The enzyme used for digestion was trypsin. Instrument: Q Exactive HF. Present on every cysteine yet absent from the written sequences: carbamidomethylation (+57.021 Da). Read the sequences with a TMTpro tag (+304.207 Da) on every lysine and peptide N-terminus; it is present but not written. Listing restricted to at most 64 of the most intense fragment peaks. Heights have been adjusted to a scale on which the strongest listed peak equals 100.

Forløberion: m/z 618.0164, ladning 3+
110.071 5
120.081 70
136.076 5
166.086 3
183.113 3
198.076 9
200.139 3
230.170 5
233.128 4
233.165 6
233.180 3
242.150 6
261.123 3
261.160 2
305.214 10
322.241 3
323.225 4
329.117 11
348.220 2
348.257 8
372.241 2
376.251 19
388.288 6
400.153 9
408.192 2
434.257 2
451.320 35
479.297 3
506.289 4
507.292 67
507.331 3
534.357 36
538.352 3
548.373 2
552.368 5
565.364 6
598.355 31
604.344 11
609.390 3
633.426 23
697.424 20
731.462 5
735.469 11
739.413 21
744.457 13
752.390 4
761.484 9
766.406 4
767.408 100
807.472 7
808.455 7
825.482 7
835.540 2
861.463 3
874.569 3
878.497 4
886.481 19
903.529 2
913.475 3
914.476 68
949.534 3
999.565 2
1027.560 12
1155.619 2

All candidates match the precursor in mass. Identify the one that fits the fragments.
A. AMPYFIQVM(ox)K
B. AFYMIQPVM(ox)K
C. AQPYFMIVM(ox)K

Option A, AMPYFIQVM(ox)K.

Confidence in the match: 0.99
Annotated peaks:
451.320	y1
598.355	y2
697.424	y3
825.482	y4
376.251	b1
507.292	b2
604.344	b3
767.408	b4
914.476	b5
1027.560	b6
1155.619	b7
534.357	y2-CH4SO
633.426	y3-CH4SO
761.484	y4-CH4SO
807.472	y4-H2O
808.455	y4-NH3
874.569	y5-CH4SO
348.257	a1
479.297	a2
739.413	a4
886.481	a5
999.565	a6
233.128	internal-PY-CO
233.165	internal-FI-CO
242.150	internal-IQ
261.123	internal-PY
261.160	internal-FI
408.192	internal-PYF
120.081	immonium F
136.076	immonium Y
305.214	intact tag